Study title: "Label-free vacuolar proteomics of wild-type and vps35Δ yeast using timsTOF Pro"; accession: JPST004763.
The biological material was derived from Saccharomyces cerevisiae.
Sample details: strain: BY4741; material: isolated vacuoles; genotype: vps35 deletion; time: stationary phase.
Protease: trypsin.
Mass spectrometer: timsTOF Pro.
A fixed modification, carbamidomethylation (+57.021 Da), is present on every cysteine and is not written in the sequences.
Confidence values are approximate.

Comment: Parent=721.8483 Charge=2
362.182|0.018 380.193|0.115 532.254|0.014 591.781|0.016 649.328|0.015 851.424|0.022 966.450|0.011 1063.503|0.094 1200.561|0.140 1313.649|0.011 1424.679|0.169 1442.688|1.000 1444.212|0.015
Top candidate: EIHPDTTPVYDR (confident)
Formula: C63H95N17O22
Monoisotopic mass: 1441.6838 Da
Precursor mass error: -1.2 ppm
Intensity explained: 89%
Species: Saccharomyces cerevisiae
Residues whose order the peaks leave open: P8-R12
Peaks accounted for:
  649.328 y5
  851.424 y7
  966.450 y8
  1063.503 y9
  532.254 y9++
  1200.561 y10
  1313.649 y11
  380.193 b3
  591.781 y10-H2O++
  362.182 b3-H2O
  1442.688 prec